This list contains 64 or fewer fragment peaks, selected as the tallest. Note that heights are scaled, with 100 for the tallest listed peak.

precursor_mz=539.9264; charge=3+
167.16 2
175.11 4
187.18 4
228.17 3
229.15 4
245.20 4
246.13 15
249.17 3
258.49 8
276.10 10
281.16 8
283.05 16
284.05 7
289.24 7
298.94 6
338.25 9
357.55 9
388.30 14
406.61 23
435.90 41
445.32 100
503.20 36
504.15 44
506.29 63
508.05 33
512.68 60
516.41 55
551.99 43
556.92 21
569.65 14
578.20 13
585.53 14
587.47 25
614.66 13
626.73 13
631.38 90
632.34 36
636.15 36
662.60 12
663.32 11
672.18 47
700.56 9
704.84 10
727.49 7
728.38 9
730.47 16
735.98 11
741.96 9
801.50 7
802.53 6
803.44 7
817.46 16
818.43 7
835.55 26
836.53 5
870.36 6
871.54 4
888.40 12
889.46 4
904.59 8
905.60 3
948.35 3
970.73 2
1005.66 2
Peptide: M[Oxidation]QSLHTSSVDAGVNR - near certain, 99%
Chemical formula: C64H108N22O25S | Calculated mass: 1616.7577 Da | Bonds covered: 12 of 14 | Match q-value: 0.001 | Measured neutral mass: 1616.757 Da | Stretches of unproven order: S3-H5
Matched peaks:
445.32  y4
631.38  y6
516.41  y5
672.18  y13++
551.99  b10++
435.90  b8-H2O++
503.20  y10++
632.34  y6 isotope
587.47  b11++
817.46  y8
730.47  y7
388.30  y3
888.40  b8
735.98  y14++
276.10  b2
904.59  y9
801.50  b7
818.43  y8 isotope
289.24  y2
870.36  b8-H2O
871.54  b8-H2O isotope
175.11  y1
889.46  b8 isotope
905.60  y9 isotope
1005.66  y10

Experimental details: The sample was prepared from Arabidopsis thaliana. Protease for the digest: trypsin. The peptides were measured on LTQ Orbitrap Velos. Expect fragment mass errors of up to 0.5 m/z.